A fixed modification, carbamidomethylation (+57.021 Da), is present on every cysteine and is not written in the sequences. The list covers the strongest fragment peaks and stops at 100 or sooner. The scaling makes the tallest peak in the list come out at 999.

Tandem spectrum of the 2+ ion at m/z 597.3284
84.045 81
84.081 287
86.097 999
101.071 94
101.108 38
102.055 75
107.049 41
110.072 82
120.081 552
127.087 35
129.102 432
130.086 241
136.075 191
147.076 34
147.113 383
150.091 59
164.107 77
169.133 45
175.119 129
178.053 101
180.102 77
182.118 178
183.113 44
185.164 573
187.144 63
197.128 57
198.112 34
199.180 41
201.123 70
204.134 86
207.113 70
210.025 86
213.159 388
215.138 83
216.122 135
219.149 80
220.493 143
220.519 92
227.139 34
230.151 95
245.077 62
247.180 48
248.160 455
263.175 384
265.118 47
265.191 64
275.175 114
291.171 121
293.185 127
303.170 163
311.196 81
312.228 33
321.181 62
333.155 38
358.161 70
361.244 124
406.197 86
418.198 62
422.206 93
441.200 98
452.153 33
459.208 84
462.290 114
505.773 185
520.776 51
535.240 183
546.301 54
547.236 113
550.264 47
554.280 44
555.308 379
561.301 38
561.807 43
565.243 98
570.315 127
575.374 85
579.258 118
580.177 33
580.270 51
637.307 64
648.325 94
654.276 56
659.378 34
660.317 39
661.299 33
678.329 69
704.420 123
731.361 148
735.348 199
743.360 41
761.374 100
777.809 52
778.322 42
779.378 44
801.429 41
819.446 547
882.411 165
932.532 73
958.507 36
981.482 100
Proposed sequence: LVVFGQQSMGK, probability 90%
Explained intensity: 39% | Bonds covered: 8 of 10 | Protein match: Dynamin-like protein, putative (PF3D7_1218500, Q8I5M3) | Neutral mass: 1192.642 Da | Order not shown by the fragments: L1-V2, S8-M9
Peak labels:
86.097 → imm L/I
185.164 → a2
120.081 → imm F
129.102 → y1-H2O
213.159 → b2
147.113 → y1
84.081 → imm K-NH3
130.086 → y1-NH3
735.348 → y7
882.411 → y8
981.482 → y9
101.071 → imm Q
422.206 → y4
204.134 → y2
84.045 → imm Q-NH3
678.329 → y6
550.264 → y5
660.317 → y6-H2O
333.155 → int. FGQ
101.108 → imm K
312.228 → b3
661.299 → y6-NH3

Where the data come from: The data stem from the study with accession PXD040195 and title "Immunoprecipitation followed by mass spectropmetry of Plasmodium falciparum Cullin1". Derived from Plasmodium falciparum 3D7. Experimental condition: material: parasite lysate (asexual erythrocytic stages); genotype: PfCullin-1 GFP knock-in; treatment: GFP-Trap immunoprecipitation; time: asynchronous culture; medium: RPMI 1640-albumax with human erythrocytes; extract: GFP-Trap eluate, in-gel tryptic digest. Proteins were proteolysed with trypsin. The spectra come from Q Exactive HF, and fragmentation was by HCD.